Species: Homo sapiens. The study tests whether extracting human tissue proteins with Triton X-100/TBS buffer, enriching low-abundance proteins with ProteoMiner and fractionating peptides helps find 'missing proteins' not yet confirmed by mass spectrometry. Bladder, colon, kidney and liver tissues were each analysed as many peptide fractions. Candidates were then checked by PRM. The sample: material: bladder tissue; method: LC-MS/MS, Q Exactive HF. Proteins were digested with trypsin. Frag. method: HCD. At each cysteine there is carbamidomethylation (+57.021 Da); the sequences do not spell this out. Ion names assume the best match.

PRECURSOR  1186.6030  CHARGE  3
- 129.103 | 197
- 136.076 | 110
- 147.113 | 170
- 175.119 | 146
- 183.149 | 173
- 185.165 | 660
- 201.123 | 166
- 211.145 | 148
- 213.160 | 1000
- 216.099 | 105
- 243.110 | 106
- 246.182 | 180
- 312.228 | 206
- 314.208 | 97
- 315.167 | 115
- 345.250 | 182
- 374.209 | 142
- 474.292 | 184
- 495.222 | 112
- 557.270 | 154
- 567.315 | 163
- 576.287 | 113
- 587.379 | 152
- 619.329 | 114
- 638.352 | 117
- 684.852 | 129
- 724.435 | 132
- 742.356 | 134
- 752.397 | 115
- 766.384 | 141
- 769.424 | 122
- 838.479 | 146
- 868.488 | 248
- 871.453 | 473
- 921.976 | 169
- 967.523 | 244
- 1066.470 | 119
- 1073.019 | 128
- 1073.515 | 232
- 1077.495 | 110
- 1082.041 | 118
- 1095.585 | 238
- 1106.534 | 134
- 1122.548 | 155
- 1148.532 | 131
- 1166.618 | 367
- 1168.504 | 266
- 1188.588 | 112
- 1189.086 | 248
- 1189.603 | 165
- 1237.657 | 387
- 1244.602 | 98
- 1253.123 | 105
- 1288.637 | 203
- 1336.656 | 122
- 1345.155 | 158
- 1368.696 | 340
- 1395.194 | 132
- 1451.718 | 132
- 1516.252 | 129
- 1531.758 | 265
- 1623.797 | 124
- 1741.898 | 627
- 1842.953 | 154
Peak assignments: 147.113: y1 +K; 246.182: y2 +V; 345.250: y3 +V; 474.292: y4 +E; 587.379: y5 +L; 724.435: y6 +H; 838.479: y7 +N; 967.523: y8 +E; 1095.585: y9 +Q; 1166.618: y10 +A; 1237.657: y11 +A; 619.329: y11 2+; 1368.696: y12 +M; 684.852: y12 2+; 1531.758: y13 +Y; 766.384: y13 2+; 1741.898: y15 +PL; 871.453: y15 2+; 1842.953: y16 +T; 921.976: y16 2+; 1188.588: y21 2+; 1345.155: y24 2+ +NAQ; 1451.718: y26 2+ +NV; 213.160: b2 +VL; 312.228: b3 +V; 769.424: b8; 868.488: b9 +V; 129.103: y1-H2O; 1336.656: y24-NH3 2+; 567.315: b6-NH3; 638.352: b7-NH3; 752.397: b8-NH3; 185.165: a2; 183.149: internal PL-CO; 201.123: internal VT; 211.145: internal PL; 216.099: internal TN; 243.110: internal QN; 314.208: internal LVT; 315.167: internal VTN; 374.209: internal PLY; 576.287: internal PLYMA; 136.076: imm. Y; 1189.086: y21 2+ isotope
Putative peptide: VLVTNGANVNAQSQNGFTPLYMAAQENHLEVVK at M+1, highly likely
Mods: none; Formula: C155H246N44O50S; Monoisotopic mass: 3555.7780 Da; Intensity explained: 77%